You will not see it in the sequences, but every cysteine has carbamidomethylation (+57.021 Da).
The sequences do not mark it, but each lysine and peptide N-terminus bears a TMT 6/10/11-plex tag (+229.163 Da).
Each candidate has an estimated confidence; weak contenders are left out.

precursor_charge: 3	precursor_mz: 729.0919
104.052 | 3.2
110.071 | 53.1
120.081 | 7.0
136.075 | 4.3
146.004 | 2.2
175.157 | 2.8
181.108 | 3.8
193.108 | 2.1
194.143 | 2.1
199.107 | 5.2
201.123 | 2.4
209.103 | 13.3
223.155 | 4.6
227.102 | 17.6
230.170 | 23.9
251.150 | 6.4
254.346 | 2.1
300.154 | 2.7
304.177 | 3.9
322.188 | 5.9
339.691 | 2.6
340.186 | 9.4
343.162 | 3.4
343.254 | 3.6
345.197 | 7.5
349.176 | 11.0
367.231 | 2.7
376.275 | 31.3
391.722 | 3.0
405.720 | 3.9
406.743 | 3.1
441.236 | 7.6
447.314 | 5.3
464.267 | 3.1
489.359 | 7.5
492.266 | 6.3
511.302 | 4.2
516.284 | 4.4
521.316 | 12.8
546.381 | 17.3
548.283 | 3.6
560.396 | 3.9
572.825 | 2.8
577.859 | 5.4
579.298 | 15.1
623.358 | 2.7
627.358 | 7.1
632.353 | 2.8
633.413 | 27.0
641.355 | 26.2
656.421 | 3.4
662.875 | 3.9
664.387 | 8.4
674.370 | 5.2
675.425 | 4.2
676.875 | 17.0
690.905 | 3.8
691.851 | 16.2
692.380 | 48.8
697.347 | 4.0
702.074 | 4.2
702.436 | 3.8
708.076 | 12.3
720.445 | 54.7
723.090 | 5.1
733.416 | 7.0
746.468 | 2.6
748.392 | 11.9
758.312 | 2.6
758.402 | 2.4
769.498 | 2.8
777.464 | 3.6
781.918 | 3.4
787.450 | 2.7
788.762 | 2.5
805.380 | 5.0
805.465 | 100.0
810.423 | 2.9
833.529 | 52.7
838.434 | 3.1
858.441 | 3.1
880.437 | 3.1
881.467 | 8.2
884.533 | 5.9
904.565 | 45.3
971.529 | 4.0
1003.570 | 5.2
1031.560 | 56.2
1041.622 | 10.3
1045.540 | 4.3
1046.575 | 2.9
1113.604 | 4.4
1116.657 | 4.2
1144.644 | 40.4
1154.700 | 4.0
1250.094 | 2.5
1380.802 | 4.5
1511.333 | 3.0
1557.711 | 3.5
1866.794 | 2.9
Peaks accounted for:
  376.275 y1
  489.359 y2
  546.381 y3
  633.413 y4
  720.445 y5
  833.529 y6
  904.565 y7
  1041.622 y8
  521.316 y8^2
  1154.700 y9
  577.859 y9^2
  1380.802 y11
  690.905 y11^2
  345.197 b1
  492.266 b2
  579.298 b3
  692.380 b4
  805.465 b5
  1031.560 b7
  1144.644 b8
  641.355 b9^2
  676.875 b10^2
  733.416 b11^2
  702.436 y5-H2O
  674.370 b4-H2O
  787.450 b5-H2O
  632.353 b9-H2O^2
  464.267 a2
  664.387 a4
  1003.570 a7
  723.090 precursor-H2O^3
  181.108 HA-CO internal
  199.107 PE-CO internal
  201.123 SL internal
  209.103 HA internal
  223.155 LH-CO internal
  227.102 PE internal
  251.150 LH internal
  322.188 LHA internal
  340.186 LPE internal
  548.283 PELHA internal
  110.071 immonium H
  120.081 immonium F
  230.170 cleaved tag
Potential peptides:
#1 DFSLLPELHALSSGLK - confident
Elemental formula: C95[13C]8H167N21[15N]2O28
Theoretical neutral mass: 2184.2560 Da
Mass error: -1.0 ppm
Protein's organism: Felis catus
Order taken from the database: P6-E7
Likely co-fragmented peptide: LLEALDEM(+15.99)LTHDIAK (3+, m/z 729.41): y2 447.314, y3 560.396, b4 656.421, y4 675.425, b5 769.498, b6 884.533

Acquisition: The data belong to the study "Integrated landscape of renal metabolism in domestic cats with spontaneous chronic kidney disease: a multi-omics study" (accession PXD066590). The analysed material came from Felis catus. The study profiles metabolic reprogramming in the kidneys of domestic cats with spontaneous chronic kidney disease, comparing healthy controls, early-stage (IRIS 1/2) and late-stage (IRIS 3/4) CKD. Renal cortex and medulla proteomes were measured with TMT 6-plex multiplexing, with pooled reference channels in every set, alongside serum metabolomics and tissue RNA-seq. Experimental condition: material: kidney medulla. For digestion, trypsin was used. The mass spectrometer used for acquisition was Orbitrap Fusion Lumos.